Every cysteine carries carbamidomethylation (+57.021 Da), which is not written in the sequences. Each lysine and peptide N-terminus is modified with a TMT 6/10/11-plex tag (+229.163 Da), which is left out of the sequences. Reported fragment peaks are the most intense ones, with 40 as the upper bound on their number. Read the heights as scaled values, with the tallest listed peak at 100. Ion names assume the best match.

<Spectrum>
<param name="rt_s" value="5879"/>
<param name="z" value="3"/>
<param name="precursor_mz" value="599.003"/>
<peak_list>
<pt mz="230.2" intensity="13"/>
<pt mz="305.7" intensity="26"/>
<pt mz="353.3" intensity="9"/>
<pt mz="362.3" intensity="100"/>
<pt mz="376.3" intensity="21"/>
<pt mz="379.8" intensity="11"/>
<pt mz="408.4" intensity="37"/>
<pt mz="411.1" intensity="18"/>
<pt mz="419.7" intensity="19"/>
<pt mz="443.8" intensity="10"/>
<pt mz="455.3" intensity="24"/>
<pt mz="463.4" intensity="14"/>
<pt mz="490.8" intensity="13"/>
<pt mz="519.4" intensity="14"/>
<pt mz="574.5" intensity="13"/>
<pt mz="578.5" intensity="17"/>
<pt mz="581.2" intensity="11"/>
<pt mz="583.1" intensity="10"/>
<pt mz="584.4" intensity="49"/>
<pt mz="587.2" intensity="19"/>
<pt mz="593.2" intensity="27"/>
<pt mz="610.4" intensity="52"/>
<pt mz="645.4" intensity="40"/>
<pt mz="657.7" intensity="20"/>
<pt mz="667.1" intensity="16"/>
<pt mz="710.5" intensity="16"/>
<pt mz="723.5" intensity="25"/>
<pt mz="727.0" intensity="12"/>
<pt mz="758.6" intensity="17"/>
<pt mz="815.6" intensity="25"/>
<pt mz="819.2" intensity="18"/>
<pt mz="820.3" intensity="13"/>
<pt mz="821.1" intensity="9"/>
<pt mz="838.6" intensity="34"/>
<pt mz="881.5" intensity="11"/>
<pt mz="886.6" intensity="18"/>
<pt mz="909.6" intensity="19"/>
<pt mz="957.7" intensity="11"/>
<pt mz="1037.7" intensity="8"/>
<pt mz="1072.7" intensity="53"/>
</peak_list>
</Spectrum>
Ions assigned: {"y1 +K": 376.3, "y3 +D[Dehydrated]H": 610.4, "y3^2": 305.7, "y4 +I": 723.5, "y4^2": 362.3, "y5 +D": 838.6, "y6 +A": 909.6, "y6^2": 455.3, "y7^2 +A": 490.8, "y8 +G": 1037.7, "y8^2": 519.4, "y12^2": 727.0, "b4": 645.4, "b5 +L": 758.6, "b6 +G": 815.6, "b6^2": 408.4, "b7 +A": 886.6, "b7^2": 443.8, "b8 +A": 957.7, "b9 +D": 1072.7, "b12^2 +ID[Dehydrated]H": 710.5, "b10-H2O^2": 584.4}
Potential peptides: {"IMGNLGAADID[Dehydrated]HK": "90%"}
Modified residues: dehydration on D11; Formula: C73[13C]8H133N19[15N]2O22S; Cleavages seen: 9 of 12; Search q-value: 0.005; Protein match: Splicing factor 3B subunit 1 (SF3B1, O75533); Species: Homo sapiens; Precursor neutral mass: 1793.987 Da; Residues whose order the peaks leave open: M2-N4, D11-H12

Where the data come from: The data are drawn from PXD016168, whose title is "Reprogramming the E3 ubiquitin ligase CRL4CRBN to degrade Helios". The biological material was derived from Homo sapiens. Digestion of the proteins employed trypsin. The mass spectrometer used was Orbitrap Fusion Lumos, with CID as the fragmentation method. The fragment scans are low resolution (about ±0.5 m/z).